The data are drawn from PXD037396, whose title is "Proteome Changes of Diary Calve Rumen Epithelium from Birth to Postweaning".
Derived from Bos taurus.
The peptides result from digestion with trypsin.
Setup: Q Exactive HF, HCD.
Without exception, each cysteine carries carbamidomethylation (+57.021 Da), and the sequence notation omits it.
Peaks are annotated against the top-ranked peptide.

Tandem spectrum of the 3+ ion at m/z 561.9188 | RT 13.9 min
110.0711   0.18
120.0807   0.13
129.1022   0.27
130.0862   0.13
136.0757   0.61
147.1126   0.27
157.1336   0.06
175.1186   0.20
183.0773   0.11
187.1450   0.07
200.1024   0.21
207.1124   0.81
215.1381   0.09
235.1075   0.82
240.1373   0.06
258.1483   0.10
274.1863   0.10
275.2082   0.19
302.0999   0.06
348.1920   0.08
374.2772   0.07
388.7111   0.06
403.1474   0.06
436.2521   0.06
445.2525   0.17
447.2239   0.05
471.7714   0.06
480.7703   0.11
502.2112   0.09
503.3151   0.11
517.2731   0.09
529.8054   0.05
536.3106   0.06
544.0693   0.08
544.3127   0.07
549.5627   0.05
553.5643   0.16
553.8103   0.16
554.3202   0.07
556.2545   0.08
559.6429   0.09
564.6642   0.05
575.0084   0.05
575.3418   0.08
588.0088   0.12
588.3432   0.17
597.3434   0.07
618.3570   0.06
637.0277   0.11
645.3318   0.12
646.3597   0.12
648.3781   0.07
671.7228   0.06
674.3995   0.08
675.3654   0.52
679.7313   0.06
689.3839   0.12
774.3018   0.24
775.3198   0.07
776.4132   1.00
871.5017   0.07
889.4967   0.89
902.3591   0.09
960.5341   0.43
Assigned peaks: y1 = 175.1186, y2 = 274.1863, y4 = 517.2731, y5 = 645.3318, b6 = 774.3018, b7 = 902.3591, imm. H = 110.0711, imm. F = 120.0807
Plausible peptides:
#1 [Gln->pyro-Glu]-QFRDEDQHQNEVR, 90%
Modified residues: cyclisation to pyroglutamate on the N-terminus; Chemical formula: C69H102N24O26; Calculated mass: 1682.7397 Da; Bond coverage: 6 of 12; Source protein: Trichohyalin (TCHH, A0A3Q1LZM5); Protein positions: 634-646; Species: Bos taurus; Order taken from the database: Q1-D6, N10-E11
Likely also present: YALTGDEVKK, 2+, precursor 562.30. Ions: y1 = 147.1126, b2 = 235.1075, y2 = 275.2082, b3 = 348.1920, y3 = 374.2772, y4 = 503.3151, y6 = 675.3654, y7 = 776.4132, y8 = 889.4967, y9 = 960.5341